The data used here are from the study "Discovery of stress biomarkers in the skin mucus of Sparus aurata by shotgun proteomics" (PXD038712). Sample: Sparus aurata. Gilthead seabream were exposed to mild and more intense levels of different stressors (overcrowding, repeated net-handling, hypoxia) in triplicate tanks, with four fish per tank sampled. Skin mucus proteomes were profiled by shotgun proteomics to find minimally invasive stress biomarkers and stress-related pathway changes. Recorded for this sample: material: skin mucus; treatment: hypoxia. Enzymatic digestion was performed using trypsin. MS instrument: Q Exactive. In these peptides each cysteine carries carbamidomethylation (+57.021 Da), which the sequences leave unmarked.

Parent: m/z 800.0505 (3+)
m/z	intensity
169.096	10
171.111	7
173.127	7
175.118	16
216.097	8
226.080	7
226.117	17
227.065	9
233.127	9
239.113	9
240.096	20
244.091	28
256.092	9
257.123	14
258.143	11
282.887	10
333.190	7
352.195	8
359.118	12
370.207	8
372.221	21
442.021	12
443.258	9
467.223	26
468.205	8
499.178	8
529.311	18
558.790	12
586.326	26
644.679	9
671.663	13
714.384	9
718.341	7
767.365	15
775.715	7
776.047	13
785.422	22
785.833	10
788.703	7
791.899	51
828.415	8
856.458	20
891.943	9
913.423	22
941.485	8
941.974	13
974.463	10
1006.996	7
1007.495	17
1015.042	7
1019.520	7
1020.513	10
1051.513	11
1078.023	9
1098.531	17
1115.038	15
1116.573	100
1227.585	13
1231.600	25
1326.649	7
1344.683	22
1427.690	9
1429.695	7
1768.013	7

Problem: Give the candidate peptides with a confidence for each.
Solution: DQDSAVQNLTVEGKPEDEAPQK
Match probability: 99%

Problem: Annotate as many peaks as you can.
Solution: 216.097 a2, 226.080 b2-H2O, 227.065 b2-NH3, 244.091 b2, 258.143 y2-NH3, 359.118 b3, 372.221 y3, 443.258 y4, 499.178 b5-H2O, 891.943 y16²⁺, 913.423 y8, 941.485 y17²⁺, 1020.513 y19²⁺, 1078.023 y20²⁺, 1098.531 y10, 1227.585 y11, 1326.649 y12, 1427.690 y13

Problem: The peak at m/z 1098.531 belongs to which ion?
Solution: The ion at m/z 1098.531 is y10, corresponding to the last 10 residues (GKPEDEAPQK), charge 1+.

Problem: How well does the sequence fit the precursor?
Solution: The error is 0.0 ppm, given a calculated m/z of 800.0505.

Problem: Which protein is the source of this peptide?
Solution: Pinin (pnn, A0A671XCQ9), residues 534 to 555.